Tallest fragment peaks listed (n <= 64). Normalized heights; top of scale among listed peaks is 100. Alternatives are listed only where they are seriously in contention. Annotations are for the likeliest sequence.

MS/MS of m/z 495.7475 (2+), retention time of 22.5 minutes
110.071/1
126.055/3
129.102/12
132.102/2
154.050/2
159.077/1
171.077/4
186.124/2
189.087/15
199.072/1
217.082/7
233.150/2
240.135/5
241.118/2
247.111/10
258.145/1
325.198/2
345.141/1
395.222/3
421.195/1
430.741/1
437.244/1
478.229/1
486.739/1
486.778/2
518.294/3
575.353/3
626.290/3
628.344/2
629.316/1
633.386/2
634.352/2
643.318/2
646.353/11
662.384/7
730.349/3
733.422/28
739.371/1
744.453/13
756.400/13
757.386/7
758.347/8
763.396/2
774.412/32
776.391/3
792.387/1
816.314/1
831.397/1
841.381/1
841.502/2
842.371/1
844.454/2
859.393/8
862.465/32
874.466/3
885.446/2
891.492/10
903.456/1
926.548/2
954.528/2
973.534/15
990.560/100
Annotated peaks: {"y1": 132.102, "y2": 233.150, "y4": 518.294, "y5": 646.353, "y6": 774.412, "y7": 903.456, "b2": 217.082, "b3": 345.141, "b6": 758.347, "b7": 859.393, "y5-H2O": 628.344, "y6-H2O": 756.400, "y6-NH3": 757.386, "y7-H2O": 885.446, "b2-H2O": 199.072, "b7-H2O": 841.381, "b7-NH3": 842.371, "b7-H2O 2+": 421.195, "a2": 189.087, "a6": 730.349, "a7": 831.397, "p-H2O 2+": 486.739}
Call: SEQQRETL (99%)
Formula: C39H67N13O17; Precursor mass error: +2.7 ppm; Cleavages seen: 6 of 7; Protein match: Prefoldin subunit 6 (PFDN6, O15212); Protein's organism: Homo sapiens; Order taken from the database: R5-E6
Probably co-isolated: KEASTTVRV, charge 2, m/z 495.78; its peaks: b2 258.145, y5 575.353, y6 662.384, y7 733.422, y8 862.465

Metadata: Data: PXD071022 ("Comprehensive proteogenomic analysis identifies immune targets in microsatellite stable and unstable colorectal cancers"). Sample organism: Homo sapiens. The experiment did not involve protease digestion of the sample. The mass spectrometer was Orbitrap Ascend.